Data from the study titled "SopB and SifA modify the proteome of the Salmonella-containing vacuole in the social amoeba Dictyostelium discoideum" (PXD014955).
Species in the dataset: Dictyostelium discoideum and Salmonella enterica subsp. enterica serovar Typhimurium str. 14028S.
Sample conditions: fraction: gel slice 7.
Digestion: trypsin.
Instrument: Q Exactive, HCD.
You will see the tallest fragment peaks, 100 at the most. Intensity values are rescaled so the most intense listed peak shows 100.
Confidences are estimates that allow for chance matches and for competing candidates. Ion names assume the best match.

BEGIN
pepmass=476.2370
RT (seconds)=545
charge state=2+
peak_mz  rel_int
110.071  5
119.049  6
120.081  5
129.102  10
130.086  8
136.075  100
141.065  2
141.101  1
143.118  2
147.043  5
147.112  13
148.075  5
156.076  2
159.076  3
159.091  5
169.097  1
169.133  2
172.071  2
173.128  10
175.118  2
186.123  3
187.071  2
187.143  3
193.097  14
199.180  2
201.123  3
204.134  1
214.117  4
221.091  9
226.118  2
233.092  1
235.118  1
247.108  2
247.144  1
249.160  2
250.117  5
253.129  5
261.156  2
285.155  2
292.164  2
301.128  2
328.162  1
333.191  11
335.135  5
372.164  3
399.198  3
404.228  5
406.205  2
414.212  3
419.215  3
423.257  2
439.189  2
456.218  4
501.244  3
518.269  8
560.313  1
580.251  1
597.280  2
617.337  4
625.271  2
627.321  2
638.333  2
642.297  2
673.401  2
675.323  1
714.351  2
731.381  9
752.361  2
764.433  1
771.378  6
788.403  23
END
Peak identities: 147.112: y_1+ +K, 333.191: y_2+ +W, 404.228: y_3+ +A, 518.269: y_4+ +N, 617.337: y_5+ +V, 731.381: y_6+ +N, 788.403: y_7+ +G, 221.091: b_2+ +YG, 335.135: b_3+ +N, 129.102: y_1-H2O+, 130.086: y_1-NH3+, 501.244: y_4-NH3+, 714.351: y_6-NH3+, 771.378: y_7-NH3+, 193.097: a_2+, 172.071: int GN, 186.123: int NV-CO, 214.117: int NV, 285.155: int VNA, 328.162: int NVN, 372.164: int NAW, 399.198: int NVNA, 136.075: imm Y, 159.091: imm W
ID: YGNVNAWK
Conf.: 0.99
Modified residues: none
Molecular formula: C44H62N12O12
Calculated mass: 950.4610 Da
Protein: Serine/threonine-protein phosphatase 6 catalytic subunit (ppp6c, Q9U9A3)
Location: 134-141
Taxon: Dictyostelium discoideum
Precursor neutral mass: 950.459 Da